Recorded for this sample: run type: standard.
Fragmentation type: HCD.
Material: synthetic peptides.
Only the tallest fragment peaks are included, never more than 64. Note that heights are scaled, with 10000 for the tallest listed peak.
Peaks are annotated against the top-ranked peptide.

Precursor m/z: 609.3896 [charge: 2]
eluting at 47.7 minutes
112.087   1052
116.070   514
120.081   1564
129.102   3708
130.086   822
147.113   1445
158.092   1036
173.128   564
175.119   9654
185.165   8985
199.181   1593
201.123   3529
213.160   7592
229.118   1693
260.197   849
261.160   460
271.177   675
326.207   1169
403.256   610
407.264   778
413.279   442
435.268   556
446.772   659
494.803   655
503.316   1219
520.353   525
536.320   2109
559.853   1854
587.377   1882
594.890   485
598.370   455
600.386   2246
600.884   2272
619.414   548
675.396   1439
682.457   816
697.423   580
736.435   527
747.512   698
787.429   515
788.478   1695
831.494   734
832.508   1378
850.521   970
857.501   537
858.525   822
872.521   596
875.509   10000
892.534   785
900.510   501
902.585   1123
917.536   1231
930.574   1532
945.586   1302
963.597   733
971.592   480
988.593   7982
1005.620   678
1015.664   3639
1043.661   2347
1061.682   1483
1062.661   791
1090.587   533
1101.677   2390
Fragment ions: y(1) 175.12 | y(3) 435.27 | y(4) 536.32 | y(6)++ 403.26 | y(7) 892.53 | y(7)++ 446.77 | y(8) 1005.62 | y(8)++ 503.32 | y(9)++ 559.85 | b(2) 213.16 | b(4) 413.28 | b(6) 682.46 | b(8) 930.57 | b(9) 1043.66 | y(1)-NH3 158.09 | y(2)-NH3 271.18 | y(5)-NH3 675.40 | y(6)-NH3 788.48 | y(7)-NH3 875.51 | y(8)-NH3 988.59 | y(8)-NH3++ 494.80 | y(9)-NH3 1101.68 | a(2) 185.17 | a(8) 902.59 | a(9) 1015.66 | prec-H2O++ 600.39 | prec-NH3++ 600.88 | internal IS-CO 173.13 | internal IS 201.12 | internal FL 261.16 | immonium R-NH3 112.09 | immonium F 120.08
Top hit: VLISLRTFLR - confident, 99%
Formula: C57H100N16O13 | Precursor error: -0.8 ppm | Share of listed intensity explained: 73% | Measured neutral mass: 1216.765 Da | Order taken from the database: L5-R6